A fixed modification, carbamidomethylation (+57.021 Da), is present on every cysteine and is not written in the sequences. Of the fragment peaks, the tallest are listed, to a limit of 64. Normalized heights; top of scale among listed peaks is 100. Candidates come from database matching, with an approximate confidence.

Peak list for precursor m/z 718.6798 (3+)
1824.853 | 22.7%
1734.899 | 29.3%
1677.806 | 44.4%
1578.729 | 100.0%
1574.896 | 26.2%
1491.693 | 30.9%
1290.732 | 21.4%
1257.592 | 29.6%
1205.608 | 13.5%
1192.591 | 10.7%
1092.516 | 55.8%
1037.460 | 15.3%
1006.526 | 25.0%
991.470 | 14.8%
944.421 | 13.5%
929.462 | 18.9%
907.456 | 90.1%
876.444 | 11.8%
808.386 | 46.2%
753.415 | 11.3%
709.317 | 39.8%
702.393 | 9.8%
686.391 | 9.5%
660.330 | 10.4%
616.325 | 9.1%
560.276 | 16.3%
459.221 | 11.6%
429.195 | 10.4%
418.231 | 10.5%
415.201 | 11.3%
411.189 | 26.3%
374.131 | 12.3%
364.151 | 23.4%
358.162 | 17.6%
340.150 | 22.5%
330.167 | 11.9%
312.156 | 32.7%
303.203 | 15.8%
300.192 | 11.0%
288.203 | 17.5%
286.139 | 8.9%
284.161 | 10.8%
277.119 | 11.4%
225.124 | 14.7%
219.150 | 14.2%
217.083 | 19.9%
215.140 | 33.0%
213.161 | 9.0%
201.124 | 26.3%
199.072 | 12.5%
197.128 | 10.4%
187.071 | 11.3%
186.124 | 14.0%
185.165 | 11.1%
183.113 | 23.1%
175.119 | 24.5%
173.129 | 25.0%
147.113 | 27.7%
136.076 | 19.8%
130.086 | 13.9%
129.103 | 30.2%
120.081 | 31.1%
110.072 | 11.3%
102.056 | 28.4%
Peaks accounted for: y1+ +K 147.113, y3+ +GV 303.203, y4+ +D 418.231, y8+ 876.444, y9+ +D 991.470, y10+ +T 1092.516, y11+ +I 1205.608, y12++ +N 660.330, y14+ +GD 1491.693, y15+ +S 1578.729, y16+ +V 1677.806, y17+ +F 1824.853, b2+ +LS 201.124, b3+ +E 330.167, y1-H2O+ 129.103, y1-NH3+ 130.086, b2-H2O+ 183.113, b3-H2O+ 312.156, b4-H2O+ 459.221, a2+ 173.129, int. IT-H2O 197.128, int. SE-H2O 199.072, int. IT 215.140, int. SE 217.083, int. EF 277.119, int. SEF 364.151, int. SGDN 374.131, imm E 102.056, imm F 120.081
Candidates:
1) LSEFVSGDNITDNTKDDGVK	0.99
Bond coverage: 13 of 19 | Protein match: Intraflagellar transport protein 140 (Tb10.61.2260, Q388F5) | Organism: Trypanosoma brucei | Measured neutral mass: 2153.018 Da

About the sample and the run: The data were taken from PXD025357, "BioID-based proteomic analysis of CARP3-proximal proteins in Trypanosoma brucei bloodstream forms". The sample under study is from Trypanosoma brucei. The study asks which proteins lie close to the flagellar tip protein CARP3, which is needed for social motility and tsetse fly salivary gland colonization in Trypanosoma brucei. Experimental condition: material: cells; time: bloodstream form. Proteins were subjected to digestion with trypsin. The spectra were recorded on Q Exactive. These are deconvoluted peaks, so an ion of higher charge, the precursor included, can appear at its 1+ m/z.